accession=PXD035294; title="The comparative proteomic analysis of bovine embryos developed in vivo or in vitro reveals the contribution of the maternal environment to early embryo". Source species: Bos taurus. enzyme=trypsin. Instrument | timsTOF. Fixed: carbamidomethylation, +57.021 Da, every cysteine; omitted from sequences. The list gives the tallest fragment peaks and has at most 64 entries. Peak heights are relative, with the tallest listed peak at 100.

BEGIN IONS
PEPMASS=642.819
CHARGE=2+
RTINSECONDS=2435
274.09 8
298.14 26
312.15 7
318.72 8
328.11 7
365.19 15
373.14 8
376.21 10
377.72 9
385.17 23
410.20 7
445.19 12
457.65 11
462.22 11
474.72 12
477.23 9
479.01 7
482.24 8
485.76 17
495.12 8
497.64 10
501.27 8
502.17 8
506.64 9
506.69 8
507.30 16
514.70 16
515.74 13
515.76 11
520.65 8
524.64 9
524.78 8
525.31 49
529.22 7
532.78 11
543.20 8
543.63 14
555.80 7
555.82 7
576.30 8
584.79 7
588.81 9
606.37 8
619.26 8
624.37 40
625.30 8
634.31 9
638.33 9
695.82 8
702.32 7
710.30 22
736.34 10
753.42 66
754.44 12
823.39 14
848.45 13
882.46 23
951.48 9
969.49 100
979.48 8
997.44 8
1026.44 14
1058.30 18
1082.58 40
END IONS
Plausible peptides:
  DSLSEEVQHLK (99%)
Modified residues: none | Elemental formula: C54H89N15O21 | Intensity explained: 47% | Backbone bonds with an ion: 6 of 10 | Organism: Bos taurus | Measured neutral mass: 1283.623 Da | Residues the ladder does not order: D1-S2, Q8-K11
Peak identities: 969.49 is y8 | 753.42 is y6 | 525.31 is y4 | 624.37 is y5 | 1082.58 is y9 | 298.14 is b3-H2O | 385.17 is b4-H2O | 882.46 is y7 | 507.30 is y4-H2O | 445.19 is SEEV internal | 532.78 is y9-H2O^2 | 634.31 is precursor-NH3^2 | 951.48 is y8-H2O | 576.30 is y10-H2O^2